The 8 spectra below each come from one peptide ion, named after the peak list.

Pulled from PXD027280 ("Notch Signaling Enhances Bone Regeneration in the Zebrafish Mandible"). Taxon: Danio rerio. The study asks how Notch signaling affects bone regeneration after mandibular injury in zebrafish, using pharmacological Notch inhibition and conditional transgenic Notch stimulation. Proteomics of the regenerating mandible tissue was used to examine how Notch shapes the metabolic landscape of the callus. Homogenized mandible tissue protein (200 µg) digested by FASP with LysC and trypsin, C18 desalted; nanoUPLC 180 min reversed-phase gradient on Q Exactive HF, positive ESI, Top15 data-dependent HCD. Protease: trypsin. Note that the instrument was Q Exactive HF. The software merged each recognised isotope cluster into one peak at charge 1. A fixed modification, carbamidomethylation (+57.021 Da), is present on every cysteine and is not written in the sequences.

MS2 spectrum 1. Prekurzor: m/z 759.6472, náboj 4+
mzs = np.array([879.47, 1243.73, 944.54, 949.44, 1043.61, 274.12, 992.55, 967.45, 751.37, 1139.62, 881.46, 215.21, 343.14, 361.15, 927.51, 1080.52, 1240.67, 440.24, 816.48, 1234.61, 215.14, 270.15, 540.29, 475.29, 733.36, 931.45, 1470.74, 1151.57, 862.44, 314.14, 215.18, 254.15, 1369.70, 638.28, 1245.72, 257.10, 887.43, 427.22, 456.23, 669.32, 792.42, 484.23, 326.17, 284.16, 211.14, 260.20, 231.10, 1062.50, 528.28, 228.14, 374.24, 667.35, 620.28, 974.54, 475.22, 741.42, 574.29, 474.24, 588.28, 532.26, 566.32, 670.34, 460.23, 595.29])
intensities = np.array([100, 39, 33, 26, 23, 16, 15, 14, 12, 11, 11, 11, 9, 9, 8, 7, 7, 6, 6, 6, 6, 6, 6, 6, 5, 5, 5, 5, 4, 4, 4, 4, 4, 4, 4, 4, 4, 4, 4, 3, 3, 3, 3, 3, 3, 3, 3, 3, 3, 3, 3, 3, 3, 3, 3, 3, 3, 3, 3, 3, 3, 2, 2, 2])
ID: EISHGNIESLATVTLTETFIPLEAGQHK - almost certain
Molecular formula: C134H215N35O45
Mass error: -0.5 ppm
Cleavages seen: 14 of 27
From protein: Protein-glutamine gamma-glutamyltransferase K (tgm1, A0A8M3AV10)
Precursor neutral mass: 3034.560 Da
Peak annotations: [(211.14, "internal IP"), (215.14, "a2+"), (231.10, "internal TE"), (440.24, "y8++"), (475.22, "b9-H2O++"), (484.23, "b9++"), (532.26, "b10-NH3++"), (540.29, "y5+"), (620.28, "b6-H2O+"), (638.28, "b6+"), (667.35, "b13-H2O++"), (669.32, "y6+"), (733.36, "b7-H2O+"), (751.37, "b7+"), (792.42, "y14++"), (862.44, "y8-NH3+"), (879.47, "y8+"), (949.44, "b9-H2O+"), (967.45, "b9+"), (974.54, "y9-H2O+"), (992.55, "y9+"), (1080.52, "b10+"), (1139.62, "y10+"), (1151.57, "b11+"), (1234.61, "b12-H2O+"), (1240.67, "y11+"), (1369.70, "y12+"), (1470.74, "y13+")]

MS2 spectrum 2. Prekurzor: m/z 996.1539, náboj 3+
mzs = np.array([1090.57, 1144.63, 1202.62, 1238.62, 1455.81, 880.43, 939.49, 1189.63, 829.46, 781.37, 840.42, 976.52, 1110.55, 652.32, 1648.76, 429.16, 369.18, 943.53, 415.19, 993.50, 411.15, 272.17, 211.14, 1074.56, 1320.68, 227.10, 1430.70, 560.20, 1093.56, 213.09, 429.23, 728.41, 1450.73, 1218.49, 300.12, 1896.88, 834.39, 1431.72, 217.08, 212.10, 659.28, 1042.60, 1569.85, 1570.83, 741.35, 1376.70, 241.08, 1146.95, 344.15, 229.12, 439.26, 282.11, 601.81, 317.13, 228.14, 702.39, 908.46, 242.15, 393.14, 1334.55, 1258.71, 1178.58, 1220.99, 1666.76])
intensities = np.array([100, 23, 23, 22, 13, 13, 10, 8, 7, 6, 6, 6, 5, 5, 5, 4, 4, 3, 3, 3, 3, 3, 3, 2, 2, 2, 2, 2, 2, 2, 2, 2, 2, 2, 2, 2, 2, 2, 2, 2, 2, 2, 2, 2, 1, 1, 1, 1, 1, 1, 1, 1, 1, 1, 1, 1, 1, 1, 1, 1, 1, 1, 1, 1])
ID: LDFIDHVVGNQPDSEMVPIVEWYQR - almost certain
Molecular formula: C135H200N34O41S
Mass error: +2.3 ppm
Cleavages seen: 13 of 24
From protein: 4-hydroxyphenylpyruvate dioxygenase (hpdb, Q6AZV8)
Precursor neutral mass: 2985.440 Da
Peak annotations: [(211.14, "internal PI"), (213.09, "internal PD"), (217.08, "internal SE"), (229.12, "b2+"), (429.16, "internal PDSE"), (439.26, "internal PIVE"), (560.20, "internal PDSEM"), (652.32, "y4+"), (741.35, "b6+"), (781.37, "y5+"), (840.42, "b7+"), (880.43, "y6+"), (939.49, "b8+"), (993.50, "y7+"), (1090.57, "y8+"), (1110.55, "b10+"), (1189.63, "y9+"), (1238.62, "b11+"), (1320.68, "y10+"), (1431.72, "y11-H2O+"), (1648.76, "b15-H2O+"), (1666.76, "b15+"), (1896.88, "b17+")]

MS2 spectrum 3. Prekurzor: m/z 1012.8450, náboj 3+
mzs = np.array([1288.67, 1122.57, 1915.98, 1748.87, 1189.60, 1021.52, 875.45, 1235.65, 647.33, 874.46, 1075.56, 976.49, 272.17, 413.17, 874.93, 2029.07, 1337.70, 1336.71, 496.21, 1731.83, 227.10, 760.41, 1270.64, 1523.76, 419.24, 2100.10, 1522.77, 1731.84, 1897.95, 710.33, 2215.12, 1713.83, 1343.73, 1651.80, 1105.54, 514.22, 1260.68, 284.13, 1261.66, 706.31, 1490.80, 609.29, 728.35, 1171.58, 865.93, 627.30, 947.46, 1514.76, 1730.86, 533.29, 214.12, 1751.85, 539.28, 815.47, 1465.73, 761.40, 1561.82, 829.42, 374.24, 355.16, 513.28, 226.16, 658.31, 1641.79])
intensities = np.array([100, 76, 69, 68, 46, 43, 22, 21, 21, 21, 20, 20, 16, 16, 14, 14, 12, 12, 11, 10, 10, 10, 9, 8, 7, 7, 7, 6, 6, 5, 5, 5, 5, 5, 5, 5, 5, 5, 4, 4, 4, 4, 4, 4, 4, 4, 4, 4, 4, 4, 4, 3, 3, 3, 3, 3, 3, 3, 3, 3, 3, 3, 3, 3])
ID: KPTWTGTGFVNVPEGETLTFNINNFPR - almost certain
Molecular formula: C139H206N36O41
Mass error: -0.3 ppm
Cleavages seen: 20 of 26
From protein: Laminin subunit beta-1b precursor (lamb1b, F1REL9)
Precursor neutral mass: 3035.513 Da
Peak annotations: [(214.12, "internal VN"), (226.16, "b2+"), (227.10, "internal PE"), (272.17, "y2+"), (284.13, "internal PEG"), (413.17, "internal PEGE"), (419.24, "y3+"), (513.28, "b4+"), (514.22, "internal PEGET"), (533.29, "y4+"), (627.30, "internal PEGETL"), (647.33, "y5+"), (760.41, "y6+"), (829.42, "b8+"), (865.93, "y15-H2O++"), (874.46, "y7+"), (874.93, "y15++"), (976.49, "b9+"), (1021.52, "y8+"), (1075.56, "b10+"), (1105.54, "y9-NH3+"), (1122.57, "y9+"), (1171.58, "b11-H2O+"), (1189.60, "b11+"), (1235.65, "y10+"), (1260.68, "a12+"), (1270.64, "b12-H2O+"), (1288.67, "b12+"), (1336.71, "y11+"), (1465.73, "y12+"), (1514.76, "b14+"), (1522.77, "y13+"), (1651.80, "y14+"), (1730.86, "y15-H2O+"), (1731.83, "y15-NH3+"), (1748.87, "y15+"), (1897.95, "b18-NH3+")]

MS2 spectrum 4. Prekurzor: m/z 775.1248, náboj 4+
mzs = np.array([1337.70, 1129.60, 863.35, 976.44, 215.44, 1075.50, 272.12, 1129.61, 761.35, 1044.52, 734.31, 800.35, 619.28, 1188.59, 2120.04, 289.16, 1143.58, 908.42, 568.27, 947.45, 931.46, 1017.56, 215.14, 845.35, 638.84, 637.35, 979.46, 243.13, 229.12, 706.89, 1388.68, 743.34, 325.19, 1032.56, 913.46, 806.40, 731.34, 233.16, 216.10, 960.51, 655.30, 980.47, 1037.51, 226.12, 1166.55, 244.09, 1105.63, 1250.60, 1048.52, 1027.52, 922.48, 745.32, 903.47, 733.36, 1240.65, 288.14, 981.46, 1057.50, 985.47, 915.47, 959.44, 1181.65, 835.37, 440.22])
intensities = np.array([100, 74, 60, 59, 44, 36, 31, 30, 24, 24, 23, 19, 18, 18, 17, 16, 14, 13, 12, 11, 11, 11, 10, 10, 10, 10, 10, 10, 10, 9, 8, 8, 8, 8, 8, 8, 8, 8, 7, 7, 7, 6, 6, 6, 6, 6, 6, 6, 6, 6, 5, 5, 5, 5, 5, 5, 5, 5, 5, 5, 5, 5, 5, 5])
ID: VVTMDTNFAPVDQQYSIIVLEDSQDNR - highly likely
Molecular formula: C133H209N35O48S
Mass error: -0.3 ppm
Cleavages seen: 11 of 26
Precursor neutral mass: 3096.470 Da
Peak annotations: [(289.16, "y2+"), (440.22, "internal PVDQ"), (568.27, "internal PVDQQ"), (619.28, "y5+"), (731.34, "internal PVDQQY"), (733.36, "a7+"), (734.31, "y6+"), (743.34, "b7-H2O+"), (761.35, "b7+"), (845.35, "y7-H2O+"), (863.35, "y7+"), (908.42, "b8+"), (976.44, "y8+"), (979.46, "b9+"), (1057.50, "y9-H2O+"), (1075.50, "y9+"), (1188.59, "y10+"), (1388.68, "y12+")]

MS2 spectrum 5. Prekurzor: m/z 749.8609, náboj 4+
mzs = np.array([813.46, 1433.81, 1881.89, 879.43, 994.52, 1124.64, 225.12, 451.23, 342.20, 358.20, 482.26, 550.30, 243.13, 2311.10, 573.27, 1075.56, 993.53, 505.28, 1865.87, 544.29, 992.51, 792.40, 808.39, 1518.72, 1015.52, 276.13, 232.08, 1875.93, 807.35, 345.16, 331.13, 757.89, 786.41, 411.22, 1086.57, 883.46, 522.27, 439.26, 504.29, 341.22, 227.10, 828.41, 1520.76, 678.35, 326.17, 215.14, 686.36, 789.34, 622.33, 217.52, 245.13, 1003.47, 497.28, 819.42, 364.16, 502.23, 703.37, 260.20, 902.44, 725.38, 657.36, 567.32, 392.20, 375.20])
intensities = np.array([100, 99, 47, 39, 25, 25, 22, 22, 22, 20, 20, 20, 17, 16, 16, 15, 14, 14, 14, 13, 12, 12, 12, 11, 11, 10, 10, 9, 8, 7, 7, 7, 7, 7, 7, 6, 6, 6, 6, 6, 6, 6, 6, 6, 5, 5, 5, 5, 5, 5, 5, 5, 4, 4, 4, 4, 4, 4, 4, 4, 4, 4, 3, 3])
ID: [Acetyl]-SLVCAISNEVPEHPCVSPVSNQVFER - almost certain
Molecular formula: C128H202N36O43S2
Mass error: -0.8 ppm
Cleavages seen: 13 of 25
From protein: Pre-mRNA-processing factor 19 (prpf19, Q7ZV92)
Precursor neutral mass: 2995.414 Da
Peak annotations: [(215.14, "a2+"), (225.12, "b2-H2O+"), (243.13, "b2+"), (326.17, "internal EVP"), (331.13, "internal SNE"), (342.20, "b3+"), (345.16, "internal CAI"), (364.16, "internal PEH"), (375.20, "internal QVF"), (451.23, "y3+"), (502.23, "b4+"), (550.30, "y4+"), (573.27, "b5+"), (622.33, "y11-H2O++"), (678.35, "y5+"), (686.36, "b6+"), (792.40, "y6+"), (828.41, "y14++"), (879.43, "y7+"), (1075.56, "y9+"), (1881.89, "y16+")]

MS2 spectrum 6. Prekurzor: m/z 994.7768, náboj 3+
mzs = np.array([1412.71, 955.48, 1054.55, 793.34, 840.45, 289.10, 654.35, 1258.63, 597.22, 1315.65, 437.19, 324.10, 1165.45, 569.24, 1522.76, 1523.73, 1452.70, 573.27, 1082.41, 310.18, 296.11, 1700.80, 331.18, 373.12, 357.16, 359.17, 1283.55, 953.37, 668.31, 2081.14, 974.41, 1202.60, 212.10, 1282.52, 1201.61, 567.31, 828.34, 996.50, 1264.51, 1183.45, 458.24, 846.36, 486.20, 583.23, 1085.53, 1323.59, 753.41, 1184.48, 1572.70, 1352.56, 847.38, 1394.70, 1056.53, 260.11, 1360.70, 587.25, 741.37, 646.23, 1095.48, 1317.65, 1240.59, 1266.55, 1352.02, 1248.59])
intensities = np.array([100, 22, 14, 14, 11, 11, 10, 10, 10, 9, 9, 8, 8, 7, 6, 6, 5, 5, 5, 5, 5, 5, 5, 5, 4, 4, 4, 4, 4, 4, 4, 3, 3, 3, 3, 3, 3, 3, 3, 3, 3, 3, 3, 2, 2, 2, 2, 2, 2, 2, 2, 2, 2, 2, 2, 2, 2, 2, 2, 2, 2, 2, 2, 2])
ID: CYICPVCETVCQPGGFVDSVSGSIYK - almost certain
Molecular formula: C128H196N32O42S4
Mass error: +0.6 ppm
Cleavages seen: 19 of 25
From protein: Uncharacterized protein isoform X1 (LOC100007086, A0A8M9PFI0)
Precursor neutral mass: 2981.309 Da
Peak annotations: [(212.10, "internal PGG"), (260.11, "internal VC"), (289.10, "internal CQ"), (296.11, "a2+"), (310.18, "y2+"), (324.10, "b2+"), (357.16, "internal CPV"), (359.17, "internal PGGF"), (437.19, "b3+"), (458.24, "internal PGGFV"), (486.20, "internal PVCE"), (567.31, "y5+"), (573.27, "internal PGGFVD"), (587.25, "internal PVCET"), (597.22, "b4+"), (654.35, "y6+"), (753.41, "y7+"), (793.34, "b6+"), (840.45, "y8+"), (953.37, "b7+"), (955.48, "y9+"), (1054.55, "y10+"), (1082.41, "b8+"), (1165.45, "b9-H2O+"), (1183.45, "b9+"), (1201.61, "y11+"), (1258.63, "y12+"), (1264.51, "b10-H2O+"), (1282.52, "b10+"), (1315.65, "y13+"), (1394.70, "y14-H2O+"), (1412.71, "y14+"), (1522.76, "y15-H2O+"), (1523.73, "y15-NH3+"), (1700.80, "y16+")]

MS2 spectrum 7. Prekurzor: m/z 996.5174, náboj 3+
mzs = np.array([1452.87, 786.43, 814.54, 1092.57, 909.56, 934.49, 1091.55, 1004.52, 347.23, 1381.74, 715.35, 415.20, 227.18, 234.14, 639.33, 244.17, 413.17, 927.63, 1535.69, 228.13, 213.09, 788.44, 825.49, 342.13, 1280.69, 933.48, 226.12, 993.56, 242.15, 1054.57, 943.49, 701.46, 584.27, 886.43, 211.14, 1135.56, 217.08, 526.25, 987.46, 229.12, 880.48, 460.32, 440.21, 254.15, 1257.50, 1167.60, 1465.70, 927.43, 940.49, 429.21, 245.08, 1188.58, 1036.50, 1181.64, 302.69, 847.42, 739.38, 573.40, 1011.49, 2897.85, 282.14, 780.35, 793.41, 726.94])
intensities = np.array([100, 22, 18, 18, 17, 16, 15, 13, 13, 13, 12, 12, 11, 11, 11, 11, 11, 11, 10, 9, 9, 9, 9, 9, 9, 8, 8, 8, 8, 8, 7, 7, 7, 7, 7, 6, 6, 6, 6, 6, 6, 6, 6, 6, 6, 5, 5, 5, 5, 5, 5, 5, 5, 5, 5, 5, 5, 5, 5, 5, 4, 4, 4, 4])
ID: LLEQCAPDSCTFLPDEALLLQLLLSK - highly likely
Molecular formula: C133H219N31O42S2
Mass error: -3.1 ppm
Cleavages seen: 11 of 25
From protein: HEAT repeat-containing protein 1 (heatr1, Q7SY48)
Precursor neutral mass: 2986.530 Da
Peak annotations: [(227.18, "b2+"), (234.14, "y2+"), (342.13, "internal PDE"), (347.23, "y3+"), (413.17, "internal PDEA"), (460.32, "y4+"), (526.25, "internal PDEAL"), (573.40, "y5+"), (639.33, "internal PDEALL"), (701.46, "y6+"), (715.35, "b6+"), (726.94, "y13++"), (814.54, "y7+"), (927.43, "b8+"), (927.63, "y8+"), (1452.87, "y13+"), (1535.69, "b13+")]

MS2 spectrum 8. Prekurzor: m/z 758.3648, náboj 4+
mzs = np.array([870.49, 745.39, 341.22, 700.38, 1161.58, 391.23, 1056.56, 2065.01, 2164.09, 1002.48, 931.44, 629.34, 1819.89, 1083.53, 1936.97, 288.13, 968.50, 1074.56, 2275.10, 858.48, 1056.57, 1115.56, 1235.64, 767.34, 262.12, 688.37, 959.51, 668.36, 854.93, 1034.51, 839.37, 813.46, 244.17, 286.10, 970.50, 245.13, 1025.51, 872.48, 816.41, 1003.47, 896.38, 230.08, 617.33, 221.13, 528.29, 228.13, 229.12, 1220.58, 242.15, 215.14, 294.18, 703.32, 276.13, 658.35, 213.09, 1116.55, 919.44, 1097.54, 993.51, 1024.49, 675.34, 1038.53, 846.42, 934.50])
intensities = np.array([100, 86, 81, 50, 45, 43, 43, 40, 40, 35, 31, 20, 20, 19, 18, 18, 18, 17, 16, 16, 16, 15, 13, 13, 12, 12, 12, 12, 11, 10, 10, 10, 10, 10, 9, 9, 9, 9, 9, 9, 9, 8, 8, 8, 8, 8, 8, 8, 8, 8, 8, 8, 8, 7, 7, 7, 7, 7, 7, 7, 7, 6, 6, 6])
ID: GTFNDGFQVEVQGHTDELWGLATHPFK - highly likely
Molecular formula: C138H196N36O42
Mass error: -0.2 ppm
Cleavages seen: 12 of 26
From protein: Echinoderm microtubule-associated protein-like 4 isoform X1 (eml4, A0AC58H3P8)
Precursor neutral mass: 3029.430 Da
Peak annotations: [(228.13, "internal QV"), (229.12, "internal VE"), (230.08, "internal ND"), (242.15, "internal GLA"), (245.13, "internal PF"), (262.12, "internal FN"), (276.13, "internal FQ"), (288.13, "b3-H2O+"), (294.18, "y2+"), (391.23, "y3+"), (528.29, "y4+"), (629.34, "y5+"), (700.38, "y6+"), (813.46, "y7+"), (846.42, "y15-NH3++"), (854.93, "y15++"), (870.49, "y8+"), (968.50, "y17++"), (1024.49, "y18-NH3++"), (1056.56, "y9+"), (1819.89, "y16-NH3+"), (2065.01, "y18+"), (2164.09, "y19+"), (2275.10, "y20-NH3+")]